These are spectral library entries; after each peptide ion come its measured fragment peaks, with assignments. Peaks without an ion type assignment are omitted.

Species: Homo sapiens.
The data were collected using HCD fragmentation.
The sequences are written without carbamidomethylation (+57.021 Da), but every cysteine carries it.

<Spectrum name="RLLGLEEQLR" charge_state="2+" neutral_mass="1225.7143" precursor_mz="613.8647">
<mz>112.09 157.11 158.09 175.12 199.18 227.17 253.16 270.19 271.18 284.20 288.20 383.27 399.23 406.24 416.26 440.30 525.39 545.30 553.38 604.86 605.35 654.43 656.33 665.40 674.35 682.42 783.47 787.43 811.47 844.45 922.50 939.52 957.53 1024.61 1052.61 1070.62</mz>
<int>6 10 7 41 16 7 4 3 7 10 2 3 2 2 14 3 3 15 10 11 100 3 2 2 4 23 5 3 21 13 4 22 18 16 21 29</int>
<ann>"immonium R-NH3" "y1-H2O" "y1-NH3" "y1" "int. LL-CO" "int. LL" "b2-NH3" "b2" "y2-NH3" "int. LLG" "y2" "b3" "y3-NH3" "b7++" "y3" "b4" "a5" "y4" "b5" "precursor-H2O++" "precursor-NH3++" "a6" "y5-H2O" "b6-NH3" "y5" "b6" "a7" "y6" "b7" "y7" "b8-NH3" "b8" "y8" "a9" "b9" "y9"</ann>
</Spectrum>
Chance of being right: 99%

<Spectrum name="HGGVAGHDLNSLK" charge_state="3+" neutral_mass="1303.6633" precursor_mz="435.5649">
<mz>110.07 129.10 130.09 147.11 167.09 195.09 201.12 202.08 214.12 252.11 260.20 308.65 323.18 347.23 351.18 366.17 413.73 422.22 422.71 429.56 429.89 430.19 442.24 451.24 470.72 477.76 479.24 479.73 514.24 523.25 555.80 574.36 584.31 689.39 731.33 826.44 883.46 954.50</mz>
<int>100 26 27 33 6 17 5 4 5 4 6 14 7 6 13 50 15 8 23 5 6 4 6 11 4 5 42 32 42 35 5 15 18 39 5 4 6 4</int>
<ann>"immonium H" "y1-H2O" "y1-NH3" "y1" "a2" "b2" "int. SL" "int. NS" "int. GGV" "b3" "y2" "b7++" "a4" "y3" "b4" "b8++" "y7++" "b5" "b9++" "precursor-H2O+++" "precursor-NH3+++" "int. DLNS" "y8++" "a6" "b10-H2O++" "y9++" "b6" "b10++" "b11-H2O++" "b11++" "y11++" "y5" "y12++" "y6" "b8" "y7" "y8" "y9"</ann>
</Spectrum>
Chance of being right: 99%

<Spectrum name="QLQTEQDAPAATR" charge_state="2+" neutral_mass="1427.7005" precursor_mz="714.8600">
<mz>175.12 214.16 224.14 230.11 240.13 242.15 276.17 352.20 353.18 515.29 585.29 586.33 701.35 705.85 829.41 958.46 1059.51 1187.56 1254.60</mz>
<int>11 16 10 7 9 16 10 12 33 53 11 76 37 100 34 29 45 28 9</int>
<ann>"y1" "a2" "b2-H2O" "int. QT" "int. APA" "b2" "y2" "b3-H2O" "b3-NH3" "y5" "y11-H2O++" "y6" "y7" "precursor-H2O++" "y8" "y9" "y10" "y11" "b12"</ann>
</Spectrum>
Chance of being right: 99%

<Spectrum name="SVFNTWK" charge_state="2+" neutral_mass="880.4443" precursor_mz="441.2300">
<mz>120.08 129.10 130.09 147.11 159.09 159.11 187.11 216.10 260.14 262.12 288.13 315.18 316.16 333.19 339.67 345.15 348.18 363.17 416.23 434.24 530.27 548.28 677.34 678.33 695.35 794.42</mz>
<int>11 3 2 4 6 100 15 1 3 8 3 1 2 16 1 6 1 12 2 13 2 13 5 5 83 2</int>
<ann>"immonium F" "y1-H2O" "y1-NH3" "y1" "immonium W" "a2" "b2" "int. NT" "int. TW-CO" "int. FN" "int. TW" "y2-H2O" "b3-H2O" "y2" "y5-NH3++" "int. FNT-H2O" "y5++" "int. FNT" "y3-H2O" "y3" "y4-H2O" "y4" "y5-H2O" "y5-NH3" "y5" "y6"</ann>
</Spectrum>
Chance of being right: 99%

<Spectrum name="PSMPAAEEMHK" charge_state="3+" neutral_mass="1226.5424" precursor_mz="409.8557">
<mz>110.07 129.10 130.09 141.10 143.08 147.11 157.10 167.08 169.10 185.09 201.09 240.13 241.11 263.63 266.16 269.11 284.17 298.12 300.14 316.13 328.15 398.15 413.18 415.21 447.71 456.72 466.21 484.22 526.24 537.25 544.25 555.26 655.29 673.30 744.33 815.37 912.42</mz>
<int>71 17 14 22 34 24 21 42 34 45 13 26 11 14 43 36 72 69 14 100 34 23 59 42 15 76 27 65 25 15 50 18 44 62 67 35 42</int>
<ann>"immonium H" "y1-H2O" "y1-NH3" "int. PA-CO" "int. AA" "y1" "a2" "b2-H2O" "int. PA" "b2" "int. AE" "int. PAA" "int. MH-CO" "y4-H2O++" "y2-H2O" "int. MH" "y2" "b3-H2O" "int. MPA" "b3" "y5-H2O++" "int. EMH" "b4" "y3" "y8-H2O++" "y8++" "b5-H2O" "b5" "y4-H2O" "b6-H2O" "y4" "b6" "y5-H2O" "y5" "y6" "y7" "y8"</ann>
</Spectrum>
Chance of being right: 99%